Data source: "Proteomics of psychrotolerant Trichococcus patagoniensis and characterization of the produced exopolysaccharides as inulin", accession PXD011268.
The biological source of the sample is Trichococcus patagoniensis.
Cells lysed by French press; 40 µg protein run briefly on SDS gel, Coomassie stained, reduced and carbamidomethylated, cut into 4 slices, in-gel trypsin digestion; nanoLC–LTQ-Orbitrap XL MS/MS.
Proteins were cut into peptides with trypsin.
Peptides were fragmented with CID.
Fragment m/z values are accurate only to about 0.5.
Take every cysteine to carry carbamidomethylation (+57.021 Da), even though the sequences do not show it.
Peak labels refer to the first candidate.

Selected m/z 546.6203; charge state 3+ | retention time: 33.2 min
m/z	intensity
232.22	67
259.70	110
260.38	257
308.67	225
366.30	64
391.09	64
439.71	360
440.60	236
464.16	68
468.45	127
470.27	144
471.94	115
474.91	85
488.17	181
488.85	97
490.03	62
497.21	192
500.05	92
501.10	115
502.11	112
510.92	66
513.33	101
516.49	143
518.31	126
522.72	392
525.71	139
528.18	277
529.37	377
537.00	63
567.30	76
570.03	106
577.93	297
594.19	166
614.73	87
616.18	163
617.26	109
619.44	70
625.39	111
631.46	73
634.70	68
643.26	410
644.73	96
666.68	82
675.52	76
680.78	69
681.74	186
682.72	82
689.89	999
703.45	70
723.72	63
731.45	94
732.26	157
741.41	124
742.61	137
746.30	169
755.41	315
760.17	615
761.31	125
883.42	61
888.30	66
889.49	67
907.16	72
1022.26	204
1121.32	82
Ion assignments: 308.67 = y5^2 | 366.30 = y6^2 | 439.71 = y7^2 | 471.94 = y11^3 | 488.17 = y4 | 497.21 = y8^2 | 616.18 = y5 | 625.39 = b10^2 | 643.26 = y10^2 | 680.78 = b11-H2O^2 | 689.89 = b11^2 | 731.45 = y6 | 746.30 = b12^2 | 760.17 = b6 | 761.31 = b6 13C | 907.16 = b7 | 1022.26 = b8
ID: [-17.0265]-QIKYEDFDKVELK (prob. 0.99)
Elemental formula: C76H116N16O24
Calculated mass: 1636.8348 Da
Error: +2.6 ppm
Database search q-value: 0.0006
Precursor neutral mass: 1636.839 Da
Order taken from the database: Q1-I2, Y4-E5